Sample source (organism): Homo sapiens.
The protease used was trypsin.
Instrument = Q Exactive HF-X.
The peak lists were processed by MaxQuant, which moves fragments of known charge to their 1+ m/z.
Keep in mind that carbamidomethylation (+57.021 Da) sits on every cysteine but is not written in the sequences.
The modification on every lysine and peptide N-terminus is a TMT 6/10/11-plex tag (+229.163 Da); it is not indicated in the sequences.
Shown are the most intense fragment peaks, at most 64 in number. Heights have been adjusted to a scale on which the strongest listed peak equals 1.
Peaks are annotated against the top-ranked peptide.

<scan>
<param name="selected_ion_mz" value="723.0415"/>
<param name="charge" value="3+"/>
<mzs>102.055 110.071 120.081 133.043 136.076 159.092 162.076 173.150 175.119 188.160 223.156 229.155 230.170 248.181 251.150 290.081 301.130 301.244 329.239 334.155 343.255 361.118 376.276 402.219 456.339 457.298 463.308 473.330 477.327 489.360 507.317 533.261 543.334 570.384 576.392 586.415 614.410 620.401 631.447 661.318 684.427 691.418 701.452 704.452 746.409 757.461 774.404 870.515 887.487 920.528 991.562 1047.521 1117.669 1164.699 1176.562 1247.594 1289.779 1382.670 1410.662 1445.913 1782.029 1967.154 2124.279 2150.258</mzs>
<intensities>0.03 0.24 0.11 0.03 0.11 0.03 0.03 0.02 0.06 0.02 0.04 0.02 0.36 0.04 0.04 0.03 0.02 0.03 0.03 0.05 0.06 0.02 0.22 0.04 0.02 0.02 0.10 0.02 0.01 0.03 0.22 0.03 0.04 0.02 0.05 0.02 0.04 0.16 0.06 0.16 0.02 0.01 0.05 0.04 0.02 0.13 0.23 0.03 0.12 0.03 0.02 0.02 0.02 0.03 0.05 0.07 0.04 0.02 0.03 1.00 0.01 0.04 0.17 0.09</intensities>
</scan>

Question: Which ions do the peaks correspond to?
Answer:
376.276 → y1 +K
507.317 → y2 +M
620.401 → y3 +L
757.461 → y4 +H
920.528 → y5 +Y
991.562 → y6 +A
402.219 → b2 +GD
533.261 → b3 +M
661.318 → b4 +Q
774.404 → b5 +L
887.487 → b6 +I
1047.521 → b7 +C
1176.562 → b8 +E
1247.594 → b9 +A
1410.662 → b10 +Y
746.409 → a5
1382.670 → a10
361.118 → int. CEA
102.055 → immonium E
110.071 → immonium H
133.043 → immonium C(cam)
136.076 → immonium Y
230.170 → intact tag

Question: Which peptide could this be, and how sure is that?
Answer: GDMQLICEAYHLMK [0.99]

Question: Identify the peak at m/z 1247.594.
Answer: m/z 1247.594 is labelled b9, which refers to the first 9 residues (GDMQLICEA), charge 1+.

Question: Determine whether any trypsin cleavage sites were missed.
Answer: Missed cleavages: none.